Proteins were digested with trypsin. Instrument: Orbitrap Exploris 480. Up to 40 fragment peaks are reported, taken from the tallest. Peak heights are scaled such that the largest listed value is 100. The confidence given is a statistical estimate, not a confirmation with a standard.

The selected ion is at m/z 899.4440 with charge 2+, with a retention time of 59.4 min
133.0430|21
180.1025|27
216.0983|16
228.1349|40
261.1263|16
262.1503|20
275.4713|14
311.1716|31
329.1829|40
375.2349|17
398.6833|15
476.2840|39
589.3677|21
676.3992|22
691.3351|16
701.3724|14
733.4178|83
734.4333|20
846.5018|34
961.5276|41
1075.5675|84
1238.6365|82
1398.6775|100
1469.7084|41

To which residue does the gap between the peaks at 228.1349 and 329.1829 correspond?
Observed 101.0480, residue mass 101.0477, matched to threonine (T).

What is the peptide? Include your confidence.
LNTAC(+57.02)YNDLGSLTLSR
Confidence in the match: 99%

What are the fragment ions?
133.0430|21 imm C(cam)
180.1025|27 ?
216.0983|16 internal-NT
228.1349|40 b(2)
261.1263|16 ?
262.1503|20 y(2)
275.4713|14 ?
311.1716|31 b(3)-H2O
329.1829|40 b(3)
375.2349|17 y(3)
398.6833|15 ?
476.2840|39 y(4)
589.3677|21 y(5)
676.3992|22 y(6)
691.3351|16 y(12)-NH3^2
701.3724|14 ?
733.4178|83 y(7)
734.4333|20 ?
846.5018|34 y(8)
961.5276|41 y(9)
1075.5675|84 y(10)
1238.6365|82 y(11)
1398.6775|100 y(12)
1469.7084|41 y(13)

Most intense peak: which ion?
You are looking at y(12) at m/z 1398.6775, which corresponds to the last 12 residues (CYNDLGSLTLSR), charge 1+.

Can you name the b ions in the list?
b2 and b3.

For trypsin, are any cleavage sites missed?
None were missed.

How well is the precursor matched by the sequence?
The computed m/z is 899.4436; the error is therefore +0.4 ppm.